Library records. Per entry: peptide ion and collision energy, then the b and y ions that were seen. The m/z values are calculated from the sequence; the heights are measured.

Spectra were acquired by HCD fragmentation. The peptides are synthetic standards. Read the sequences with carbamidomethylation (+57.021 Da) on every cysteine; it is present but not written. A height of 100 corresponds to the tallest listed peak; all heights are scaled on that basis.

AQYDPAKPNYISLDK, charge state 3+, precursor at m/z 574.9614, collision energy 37
[147.113, 25] "y1";
[200.103, 100] "b2";
[262.140, 41] "y2";
[363.166, 4] "b3";
[375.224, 13] "y3";
[462.256, 46] "y4";
[475.253, 10] "y8 2+";
[539.301, 20] "y9 2+";
[574.819, 4] "y10 2+";
[575.340, 11] "y5";
[623.346, 42] "y11 2+";
[680.859, 4] "y12 2+";
[738.403, 8] "y6";
[762.391, 3] "y13 2+";
[852.446, 8] "y7";
[949.499, 92] "y8";
[1077.594, 10] "y9";
[1148.631, 6] "y10";
[1245.684, 6] "y11"

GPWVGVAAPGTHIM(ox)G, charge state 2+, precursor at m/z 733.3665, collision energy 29
[155.081, 23] "b2";
[223.075, 4] "y2";
[341.161, 100] "b3";
[440.229, 21] "b4";
[473.218, 11] "y4";
[497.251, 19] "b5";
[596.319, 14] "b6";
[631.287, 3] "y6";
[667.356, 6] "b7";
[728.340, 88] "y7";
[738.393, 8] "b8";
[799.377, 34] "y8";
[870.414, 43] "y9";
[969.482, 12] "y10";
[1026.504, 68] "y11";
[1125.572, 16] "y12";
[1311.651, 4] "y13"

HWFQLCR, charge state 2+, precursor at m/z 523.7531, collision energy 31
[175.119, 5] "y1";
[324.146, 45] "b2";
[335.150, 2] "y2";
[448.234, 4] "y3";
[455.224, 3] "y6 2+";
[471.214, 3] "b3";
[576.292, 16] "y4";
[599.273, 2] "b4";
[712.357, 2] "b5";
[723.361, 100] "y5";
[909.440, 86] "y6"

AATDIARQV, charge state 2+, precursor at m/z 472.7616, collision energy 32
[118.086, 4] "y1";
[143.081, 40] "b2";
[244.129, 9] "b3";
[246.145, 3] "y2";
[293.687, 3] "y5 2+";
[359.156, 10] "b4";
[402.246, 17] "y3";
[414.222, 1] "b8 2+";
[472.240, 1] "b5";
[473.283, 100] "y4";
[586.367, 85] "y5";
[699.378, 6] "b7";
[701.394, 70] "y6";
[802.442, 63] "y7";
[827.437, 2] "b8";
[873.479, 8] "y8"

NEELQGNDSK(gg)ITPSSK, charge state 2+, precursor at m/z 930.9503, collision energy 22
[244.093, 21] "b2";
[373.135, 36] "b3";
[418.230, 100] "y4";
[486.219, 22] "b4";
[519.277, 67] "y5";
[614.278, 18] "b5";
[632.361, 16] "y6";
[671.299, 7] "b6";
[688.344, 7] "y12 2+";
[744.886, 22] "y13 2+";
[785.342, 7] "b7";
[809.408, 29] "y14 2+";
[873.929, 22] "y15 2+";
[900.369, 12] "b8";
[961.531, 16] "y8";
[1076.558, 9] "y9";
[1229.539, 7] "b10";
[1247.623, 58] "y11";
[1342.623, 43] "b11";
[1375.681, 32] "y12";
[1443.671, 44] "b12";
[1488.765, 8] "y13"

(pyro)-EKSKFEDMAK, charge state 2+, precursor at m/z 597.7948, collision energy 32
[147.113, 100] "y1";
[218.150, 58] "y2";
[240.134, 54] "b2";
[327.166, 24] "b3";
[349.190, 70] "y3";
[423.703, 8] "b7 2+";
[434.715, 4] "y7 2+";
[455.261, 31] "b4";
[464.217, 29] "y4";
[478.231, 13] "y8 2+";
[489.223, 5] "b8 2+";
[524.742, 3] "b9 2+";
[542.279, 3] "y9 2+";
[593.260, 38] "y5";
[602.330, 18] "b5";
[731.372, 18] "b6";
[740.328, 81] "y6";
[846.399, 45] "b7";
[868.423, 20] "y7";
[955.455, 33] "y8";
[977.440, 23] "b8";
[1048.477, 35] "b9"

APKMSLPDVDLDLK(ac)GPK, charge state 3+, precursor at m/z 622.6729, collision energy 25
[147.113, 4] "y1";
[244.166, 3] "y2";
[301.187, 35] "y3";
[363.204, 4] "b7 2+";
[406.747, 13] "y7 2+";
[420.718, 31] "b8 2+";
[464.261, 5] "y8 2+";
[470.252, 19] "b9 2+";
[471.293, 17] "y4";
[513.795, 13] "y9 2+";
[527.766, 45] "b10 2+";
[584.377, 29] "y5";
[619.835, 67] "y11 2+";
[628.349, 69] "b6";
[641.821, 10] "b12 2+";
[699.404, 100] "y6";
[783.416, 4] "b14 2+";
[812.488, 54] "y7";
[840.428, 54] "b8";
[927.515, 86] "y8";
[939.497, 12] "b9";
[1026.583, 15] "y9";
[1054.524, 22] "b10";
[1141.610, 13] "y10";
[1238.663, 3] "y11"